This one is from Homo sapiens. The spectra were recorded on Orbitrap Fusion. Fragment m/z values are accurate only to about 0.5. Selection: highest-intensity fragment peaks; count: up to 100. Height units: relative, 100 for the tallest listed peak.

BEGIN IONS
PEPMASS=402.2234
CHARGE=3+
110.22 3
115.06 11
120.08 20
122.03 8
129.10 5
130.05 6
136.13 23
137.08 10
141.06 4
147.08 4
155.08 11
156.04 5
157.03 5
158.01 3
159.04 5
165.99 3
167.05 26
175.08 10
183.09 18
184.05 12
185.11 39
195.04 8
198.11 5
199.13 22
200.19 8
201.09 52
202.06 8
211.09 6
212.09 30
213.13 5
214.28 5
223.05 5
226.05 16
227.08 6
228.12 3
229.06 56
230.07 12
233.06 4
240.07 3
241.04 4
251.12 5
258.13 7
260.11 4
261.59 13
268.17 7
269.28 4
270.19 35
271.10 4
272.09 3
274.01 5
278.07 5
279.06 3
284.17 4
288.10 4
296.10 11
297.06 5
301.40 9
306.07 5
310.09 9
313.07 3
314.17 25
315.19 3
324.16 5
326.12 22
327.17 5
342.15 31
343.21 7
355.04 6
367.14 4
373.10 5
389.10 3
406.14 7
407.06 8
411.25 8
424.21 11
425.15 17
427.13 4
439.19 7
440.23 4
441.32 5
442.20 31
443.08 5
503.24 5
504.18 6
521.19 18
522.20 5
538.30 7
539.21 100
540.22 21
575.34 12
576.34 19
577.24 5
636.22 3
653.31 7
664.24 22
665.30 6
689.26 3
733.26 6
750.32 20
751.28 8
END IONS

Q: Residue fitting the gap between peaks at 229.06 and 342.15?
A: The observed gap, 113.09, agrees with the residue mass of leucine or isoleucine (L/I), 113.08.

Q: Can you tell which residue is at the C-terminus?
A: R, that is, arginine.

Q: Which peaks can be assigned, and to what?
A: 185.11 [y1] | 314.17 [y2] | 442.20 [y3] | 539.21 [y4] | 270.19 [y4++] | 653.31 [y5] | 750.32 [y6] | 229.06 [b2] | 342.15 [b3] | 167.05 [y1-H2O] | 296.10 [y2-H2O] | 424.21 [y3-H2O] | 425.15 [y3-NH3] | 521.19 [y4-H2O] | 211.09 [b2-H2O] | 324.16 [b3-H2O] | 201.09 [a2] | 443.08 [y3 isotope] | 540.22 [y4 isotope] | 751.28 [y6 isotope]

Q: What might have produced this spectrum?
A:
* IDIIPNPQER(+10.01): near certain, 99%

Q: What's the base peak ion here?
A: Ion: y4. m/z: 539.21. Corresponds to the last 4 residues (PQER), charge 1+.

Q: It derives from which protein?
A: Heat shock protein HSP 90-beta (HSP90AB1, P08238), residues 73 to 82; the same sequence is also encoded elsewhere (other genes: 1).

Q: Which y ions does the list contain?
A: y1, y2, y3, y4, y5 and y6.

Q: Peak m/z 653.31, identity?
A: Ion y5 is the peak at m/z 653.31: the last 5 residues (NPQER), charge 1+.